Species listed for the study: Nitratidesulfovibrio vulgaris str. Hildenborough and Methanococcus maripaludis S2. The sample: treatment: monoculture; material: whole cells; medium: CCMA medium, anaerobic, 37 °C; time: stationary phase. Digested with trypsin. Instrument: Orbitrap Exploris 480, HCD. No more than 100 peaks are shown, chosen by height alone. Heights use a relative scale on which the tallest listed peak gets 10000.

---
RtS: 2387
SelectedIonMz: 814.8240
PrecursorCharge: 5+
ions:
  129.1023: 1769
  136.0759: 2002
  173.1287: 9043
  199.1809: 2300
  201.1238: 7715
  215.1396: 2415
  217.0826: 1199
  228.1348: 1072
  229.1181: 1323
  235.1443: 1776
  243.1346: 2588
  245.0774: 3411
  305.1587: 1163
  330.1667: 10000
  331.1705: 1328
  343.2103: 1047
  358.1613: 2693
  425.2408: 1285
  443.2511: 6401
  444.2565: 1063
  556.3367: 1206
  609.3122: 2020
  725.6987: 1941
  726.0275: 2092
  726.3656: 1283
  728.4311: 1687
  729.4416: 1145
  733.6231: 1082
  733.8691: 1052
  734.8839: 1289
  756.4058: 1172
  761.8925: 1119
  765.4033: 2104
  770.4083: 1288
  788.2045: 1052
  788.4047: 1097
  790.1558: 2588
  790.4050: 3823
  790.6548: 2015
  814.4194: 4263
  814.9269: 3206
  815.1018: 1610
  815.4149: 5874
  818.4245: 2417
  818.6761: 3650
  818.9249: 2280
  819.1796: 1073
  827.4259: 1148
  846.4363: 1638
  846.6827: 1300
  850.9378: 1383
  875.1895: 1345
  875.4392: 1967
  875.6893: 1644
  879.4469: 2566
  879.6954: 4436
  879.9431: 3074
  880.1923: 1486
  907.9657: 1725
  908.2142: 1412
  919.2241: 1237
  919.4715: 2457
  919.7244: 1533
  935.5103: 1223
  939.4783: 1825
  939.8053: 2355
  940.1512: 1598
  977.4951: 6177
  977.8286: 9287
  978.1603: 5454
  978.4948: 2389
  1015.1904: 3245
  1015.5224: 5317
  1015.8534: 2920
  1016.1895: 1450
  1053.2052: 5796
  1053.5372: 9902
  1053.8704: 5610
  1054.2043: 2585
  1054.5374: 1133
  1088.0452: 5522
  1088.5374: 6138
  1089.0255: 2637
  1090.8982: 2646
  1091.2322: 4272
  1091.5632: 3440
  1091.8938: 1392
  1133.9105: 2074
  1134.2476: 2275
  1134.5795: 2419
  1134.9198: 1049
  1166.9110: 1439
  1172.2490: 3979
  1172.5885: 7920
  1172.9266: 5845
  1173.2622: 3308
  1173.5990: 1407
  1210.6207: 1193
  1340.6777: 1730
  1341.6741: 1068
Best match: SLELIDELNINGTVREVPNFYNAKEEFGIGVHEAPR, probability 0.99
Formula: C181H281N49O58 | Bonds covered: 19 of 35 | From protein: Coenzyme F420 hydrogenase subunit alpha (fruA, Q6LXG9) | Species: Methanococcus maripaludis | Precursor neutral mass: 4069.084 Da | Order not fixed by the main ion series: S1-L2, G12-V17, P18-Y21, E25-F27, G28-I29, G30-V31, H32-E33, A34-R36
Peak labels:
  136.0759 imm. Y
  173.1287 a2
  201.1238 b2
  215.1396 int LE-CO
  217.0826 int DE-CO
  228.1348 int LN
  229.1181 int ID
  243.1346 int LE
  245.0774 int DE
  305.1587 y5²⁺
  330.1667 b3
  331.1705 b3 13C
  343.2103 y3
  358.1613 int IDE
  425.2408 b4-H2O
  443.2511 b4
  444.2565 b4 13C
  556.3367 b5
  609.3122 y5
  725.6987 y19³⁺
  726.0275 y19³⁺ 13C
  726.3656 y19³⁺ 13C2
  734.8839 y13²⁺
  761.8925 y14-NH3²⁺
  765.4033 y7
  770.4083 y14²⁺
  818.4245 y15-H2O²⁺
  818.9249 y15-H2O²⁺ 13C
  827.4259 y15²⁺
  935.5103 y9
  939.4783 y25³⁺
  939.8053 y25³⁺ 13C
  977.4951 y26³⁺
  977.8286 y26³⁺ 13C
  978.1603 y26³⁺ 13C2
  978.4948 y26³⁺ 13C3
  1015.1904 y27³⁺
  1015.5224 y27³⁺ 13C
  1015.8534 y27³⁺ 13C2
  1016.1895 y27³⁺ 13C3
  1053.2052 y28³⁺
  1053.5372 y28³⁺ 13C
  1053.8704 y28³⁺ 13C2
  1054.2043 y28³⁺ 13C3
  1088.0452 y19²⁺
  1088.5374 y19²⁺ 13C
  1090.8982 y29³⁺
  1091.2322 y29³⁺ 13C
  1091.5632 y29³⁺ 13C2
  1091.8938 y29³⁺ 13C3
  1133.9105 y30³⁺
  1134.2476 y30³⁺ 13C
  1134.5795 y30³⁺ 13C2
  1134.9198 y30³⁺ 13C3
  1172.2490 y31³⁺
  1172.5885 y31³⁺ 13C
  1172.9266 y31³⁺ 13C2
  1173.2622 y31³⁺ 13C3
  1340.6777 y12
  1341.6741 y12 13C